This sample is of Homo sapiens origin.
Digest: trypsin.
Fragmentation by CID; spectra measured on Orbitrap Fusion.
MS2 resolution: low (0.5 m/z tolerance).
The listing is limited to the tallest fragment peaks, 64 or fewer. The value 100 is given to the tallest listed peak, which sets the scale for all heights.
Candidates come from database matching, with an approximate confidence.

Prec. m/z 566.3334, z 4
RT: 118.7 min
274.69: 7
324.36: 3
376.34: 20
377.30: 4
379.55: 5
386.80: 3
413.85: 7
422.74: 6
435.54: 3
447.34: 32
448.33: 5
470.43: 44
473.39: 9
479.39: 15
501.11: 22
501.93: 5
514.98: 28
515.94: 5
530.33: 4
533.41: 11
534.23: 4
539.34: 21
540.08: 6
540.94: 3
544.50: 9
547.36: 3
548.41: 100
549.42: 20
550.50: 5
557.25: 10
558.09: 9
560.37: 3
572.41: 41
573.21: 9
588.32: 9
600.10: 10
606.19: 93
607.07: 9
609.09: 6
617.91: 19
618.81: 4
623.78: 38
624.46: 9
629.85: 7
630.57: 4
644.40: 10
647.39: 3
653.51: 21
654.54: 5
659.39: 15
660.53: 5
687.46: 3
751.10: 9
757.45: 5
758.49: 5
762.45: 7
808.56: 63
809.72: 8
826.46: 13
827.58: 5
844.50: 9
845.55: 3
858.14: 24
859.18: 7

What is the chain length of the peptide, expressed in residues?
The peptide has 15 residues.

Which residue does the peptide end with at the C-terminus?
The residue is lysine (K).

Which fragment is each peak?
y(1) 376.34
y(2) 447.34
y(3) 548.41
y(4) 647.39
y(5) 762.45
y(7)++ 617.91
y(8)++ 653.51
b(4) 644.40
b(5) 757.45
b(6) 844.50
b(7)++ 479.39
b(8)++ 514.98
b(9)++ 572.41
b(10)++ 751.10
b(11)++ 808.56
b(12)++ 858.14
b(6)-H2O 826.46
b(7)-H2O++ 470.43
y(1) isotope 377.30
y(2) isotope 448.33
y(3) isotope 549.42
b(6)-H2O isotope 827.58
b(6) isotope 845.55

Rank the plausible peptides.
[TMT6plex]-LEGDLSLADK[TMT6plex]DVTAK[TMT6plex], 99%

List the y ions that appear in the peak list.
y1, y2, y3, y4, y5, y7 and y8.

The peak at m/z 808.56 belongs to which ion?
Peak m/z 808.56 -> b(11)++: the first 11 residues (LEGDLSLADKD), charge 2+.